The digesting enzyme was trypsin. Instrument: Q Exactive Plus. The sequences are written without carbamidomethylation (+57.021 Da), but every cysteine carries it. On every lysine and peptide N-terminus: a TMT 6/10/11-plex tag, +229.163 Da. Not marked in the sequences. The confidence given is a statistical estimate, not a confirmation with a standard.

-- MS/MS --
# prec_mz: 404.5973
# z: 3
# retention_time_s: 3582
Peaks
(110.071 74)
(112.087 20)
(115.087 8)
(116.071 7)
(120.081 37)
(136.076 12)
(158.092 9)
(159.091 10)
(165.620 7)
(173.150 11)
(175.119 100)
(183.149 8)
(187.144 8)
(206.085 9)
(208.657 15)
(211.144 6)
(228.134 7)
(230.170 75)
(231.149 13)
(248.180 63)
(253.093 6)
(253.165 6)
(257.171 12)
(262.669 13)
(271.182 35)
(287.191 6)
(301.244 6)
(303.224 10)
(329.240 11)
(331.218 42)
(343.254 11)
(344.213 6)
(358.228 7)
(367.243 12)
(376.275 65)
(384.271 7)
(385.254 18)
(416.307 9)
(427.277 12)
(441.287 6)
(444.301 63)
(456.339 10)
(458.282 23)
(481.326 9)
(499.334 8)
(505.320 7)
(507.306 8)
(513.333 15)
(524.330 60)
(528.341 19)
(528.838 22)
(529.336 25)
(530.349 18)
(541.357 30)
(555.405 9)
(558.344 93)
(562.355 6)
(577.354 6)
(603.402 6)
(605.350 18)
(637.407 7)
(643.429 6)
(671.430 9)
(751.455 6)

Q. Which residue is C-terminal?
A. R, arginine.

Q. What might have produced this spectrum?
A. TINIPLRR
Confidence: almost certain

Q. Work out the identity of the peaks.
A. [(175.119, "y1"), (558.344, "b3"), (230.170, "whole tag"), (444.301, "b2"), (524.330, "y4-NH3"), (331.218, "b1"), (271.182, "y4++"), (541.357, "y4"), (112.087, "immonium R-NH3"), (530.349, "a3"), (262.669, "y4-NH3++"), (427.277, "y3-NH3"), (367.243, "PLR internal"), (303.224, "a1"), (158.092, "y1-NH3"), (671.430, "b4"), (416.307, "a2"), (183.149, "IP-CO internal"), (228.134, "IN internal"), (643.429, "a4"), (751.455, "b5-NH3"), (211.144, "IP internal"), (441.287, "y7++")]

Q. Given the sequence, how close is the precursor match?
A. Calculated m/z: 404.5977; error: -1.0 ppm.

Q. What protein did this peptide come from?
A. Adiponectin A (C1QB, J9P1G2), residues 126 to 133; number of other genes with the same peptide: 1.

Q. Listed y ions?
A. y1, y4 and y7.

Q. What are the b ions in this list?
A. b1, b2, b3 and b4.